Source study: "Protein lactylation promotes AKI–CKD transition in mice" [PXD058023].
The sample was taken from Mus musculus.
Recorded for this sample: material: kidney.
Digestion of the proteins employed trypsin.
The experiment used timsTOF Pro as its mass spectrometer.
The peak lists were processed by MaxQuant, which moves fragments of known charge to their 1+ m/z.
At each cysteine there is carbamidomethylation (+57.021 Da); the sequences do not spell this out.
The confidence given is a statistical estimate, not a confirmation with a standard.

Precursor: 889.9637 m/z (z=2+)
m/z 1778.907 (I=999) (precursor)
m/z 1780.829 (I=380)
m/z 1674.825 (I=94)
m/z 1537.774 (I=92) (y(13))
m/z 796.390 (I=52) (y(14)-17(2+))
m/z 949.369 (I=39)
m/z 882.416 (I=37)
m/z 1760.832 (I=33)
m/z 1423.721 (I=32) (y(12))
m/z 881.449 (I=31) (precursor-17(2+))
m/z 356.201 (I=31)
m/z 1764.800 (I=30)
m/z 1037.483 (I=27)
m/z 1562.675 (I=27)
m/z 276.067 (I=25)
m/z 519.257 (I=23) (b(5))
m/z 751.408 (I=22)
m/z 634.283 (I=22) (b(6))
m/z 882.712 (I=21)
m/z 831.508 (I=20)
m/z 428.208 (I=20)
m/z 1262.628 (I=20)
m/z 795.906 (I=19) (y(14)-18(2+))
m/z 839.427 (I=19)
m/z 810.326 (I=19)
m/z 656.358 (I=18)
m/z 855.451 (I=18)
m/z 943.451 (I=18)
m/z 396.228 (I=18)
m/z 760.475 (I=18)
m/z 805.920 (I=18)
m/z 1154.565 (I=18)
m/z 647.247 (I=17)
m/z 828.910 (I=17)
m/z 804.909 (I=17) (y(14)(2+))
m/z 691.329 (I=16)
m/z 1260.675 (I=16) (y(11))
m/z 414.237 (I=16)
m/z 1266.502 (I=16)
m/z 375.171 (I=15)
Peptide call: AVANYDSVEAGEKLVK[hydroxyisobutyryl] 0.35
Measured neutral mass: 1777.913 Da